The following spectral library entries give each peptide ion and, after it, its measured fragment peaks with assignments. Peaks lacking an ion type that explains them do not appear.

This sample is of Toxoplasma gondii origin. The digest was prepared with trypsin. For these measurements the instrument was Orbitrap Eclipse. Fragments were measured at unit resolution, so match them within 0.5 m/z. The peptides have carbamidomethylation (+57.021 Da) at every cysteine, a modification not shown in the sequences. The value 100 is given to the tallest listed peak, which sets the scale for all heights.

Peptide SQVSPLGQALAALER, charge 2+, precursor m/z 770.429
[175.17, 25%][y1+] [199.15, 25%][b2-NH3+] [216.13, 79%][b2+] [315.14, 37%][b3+]
[384.15, 15%][b4-H2O+] [402.22, 24%][b4+] [417.35, 14%][y3+] [488.30, 17%][y4+]
[559.29, 28%][y5+] [569.74, 49%][y11++] [612.51, 18%][b6+] [613.53, 24%][y12++]
[672.50, 17%][y6+] [743.47, 21%][y7+] [761.70, 17%][precursor-H2O++] [797.50, 14%][b8+]
[928.59, 39%][y9+] [929.68, 17%][y9+ M+1] [1138.79, 100%][y11+] [1139.74, 65%][y11+ M+1]
[1225.78, 52%][y12+] [1226.86, 36%][y12+ M+1] [1324.97, 33%][y13+] [1325.78, 19%][y13+ M+1]
Certainty: 99%